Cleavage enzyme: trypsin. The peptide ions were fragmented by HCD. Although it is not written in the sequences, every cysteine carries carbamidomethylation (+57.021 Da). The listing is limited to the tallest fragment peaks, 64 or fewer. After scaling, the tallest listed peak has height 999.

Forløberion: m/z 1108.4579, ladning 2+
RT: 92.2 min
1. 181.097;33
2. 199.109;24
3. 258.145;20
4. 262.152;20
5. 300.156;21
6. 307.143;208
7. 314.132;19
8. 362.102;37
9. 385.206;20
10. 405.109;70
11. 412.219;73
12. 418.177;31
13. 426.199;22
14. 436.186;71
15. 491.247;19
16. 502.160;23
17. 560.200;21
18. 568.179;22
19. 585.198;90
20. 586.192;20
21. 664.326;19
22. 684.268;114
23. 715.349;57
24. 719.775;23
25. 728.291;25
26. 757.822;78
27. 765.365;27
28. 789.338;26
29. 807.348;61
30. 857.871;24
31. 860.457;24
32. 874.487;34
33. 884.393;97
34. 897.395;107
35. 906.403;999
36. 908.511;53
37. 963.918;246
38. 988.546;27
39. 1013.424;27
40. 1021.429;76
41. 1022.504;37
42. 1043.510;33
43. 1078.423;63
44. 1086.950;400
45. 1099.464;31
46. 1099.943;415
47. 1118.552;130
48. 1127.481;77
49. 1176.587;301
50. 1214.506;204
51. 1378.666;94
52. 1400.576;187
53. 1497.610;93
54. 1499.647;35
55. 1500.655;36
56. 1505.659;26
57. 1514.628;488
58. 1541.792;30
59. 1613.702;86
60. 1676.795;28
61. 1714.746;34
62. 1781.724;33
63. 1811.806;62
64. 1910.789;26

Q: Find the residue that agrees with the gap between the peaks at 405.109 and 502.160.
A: The interval measures 97.051 and matches proline (P), residue mass 97.053.

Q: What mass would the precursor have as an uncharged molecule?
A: The m/z less the proton mass (1.00728), all multiplied by 2, is 2214.901 Da.

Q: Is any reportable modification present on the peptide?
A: Yes. On the peptide: carbamylation on the N-terminus.

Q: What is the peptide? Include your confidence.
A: (+43.01)-MDDPTVNWSNERYEECK [99%]

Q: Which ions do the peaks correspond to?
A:
y2 307.143
y3 436.186
y5 728.291
y6 884.393
y7 1013.424
y8 1127.481
y9 1214.506
y10 1400.576
y11 1514.628
y11++ 757.822
y12 1613.702
y12++ 807.348
y13 1714.746
y13++ 857.871
y14 1811.806
y14++ 906.403
y15++ 963.918
y16++ 1021.429
b3 405.109
b4 502.160
y3-H2O 418.177
y11-NH3 1497.610
y14-H2O++ 897.395
b5-H2O 585.198
b6-H2O 684.268
p-NH3++ 1099.943
PT-H2O internal 181.097
PT internal 199.109
DPT internal 314.132
PTVN internal 412.219